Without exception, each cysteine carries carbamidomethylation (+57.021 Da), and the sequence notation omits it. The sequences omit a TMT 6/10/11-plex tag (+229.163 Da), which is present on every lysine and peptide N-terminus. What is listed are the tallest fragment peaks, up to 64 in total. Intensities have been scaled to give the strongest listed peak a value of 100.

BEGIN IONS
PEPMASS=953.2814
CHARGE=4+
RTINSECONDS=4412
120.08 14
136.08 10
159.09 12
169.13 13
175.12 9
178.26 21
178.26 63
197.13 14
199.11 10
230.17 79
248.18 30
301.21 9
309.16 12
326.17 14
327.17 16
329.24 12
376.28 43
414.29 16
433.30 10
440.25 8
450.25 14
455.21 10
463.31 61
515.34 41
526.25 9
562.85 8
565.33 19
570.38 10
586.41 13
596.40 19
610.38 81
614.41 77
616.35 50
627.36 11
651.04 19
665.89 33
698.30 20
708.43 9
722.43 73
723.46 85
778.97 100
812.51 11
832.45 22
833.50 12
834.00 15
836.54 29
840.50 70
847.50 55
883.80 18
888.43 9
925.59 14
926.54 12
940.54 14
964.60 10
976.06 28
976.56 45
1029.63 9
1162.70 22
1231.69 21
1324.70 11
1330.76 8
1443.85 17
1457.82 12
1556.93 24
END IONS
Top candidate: VVEKDSDVLLHWAPVEEAGDPTQILFSK
Estimated confidence: 0.99
Formula: C166[13C]12H280N37[15N]3O51
Share of listed intensity explained: 66%
Cleavages seen: 16 of 27
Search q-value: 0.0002
Measured neutral mass: 3809.096 Da
Order not shown by the fragments: V2-D5, S6-D7, P14-D20, P21-T22
Peaks accounted for: [(376.28, "y1"), (463.31, "y2"), (610.38, "y3"), (723.46, "y4"), (836.54, "y5"), (964.60, "y6"), (1162.70, "y8"), (329.24, "b1"), (1029.63, "b5"), (1231.69, "b7"), (616.35, "b7(2+)"), (1330.76, "b8"), (665.89, "b8(2+)"), (1443.85, "b9"), (722.43, "b9(2+)"), (1556.93, "b10"), (778.97, "b10(2+)"), (847.50, "b11(2+)"), (565.33, "b11(3+)"), (940.54, "b12(2+)"), (627.36, "b12(3+)"), (976.06, "b13(2+)"), (651.04, "b13(3+)"), (1324.70, "b20(2+)"), (169.13, "internal PV-CO"), (197.13, "internal PV"), (199.11, "internal PT"), (309.16, "internal PTQ-H2O"), (326.17, "internal PVE"), (327.17, "internal PTQ"), (440.25, "internal PTQI"), (455.21, "internal PVEE"), (526.25, "internal PVEEA"), (120.08, "Imm-F"), (159.09, "Imm-W"), (230.17, "cleaved tag"), (976.56, "b13(2+) iso1")]

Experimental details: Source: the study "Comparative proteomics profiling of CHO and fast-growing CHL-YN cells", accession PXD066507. The sample was obtained from Cricetulus griseus. Sample details: tmt channels: CHO-K1-IgG cells, CHL-YN-IgG cells, lung tissue (triplicates); fraction: 12. Digestion enzyme: trypsin. Instrument: Orbitrap Fusion Lumos, HCD.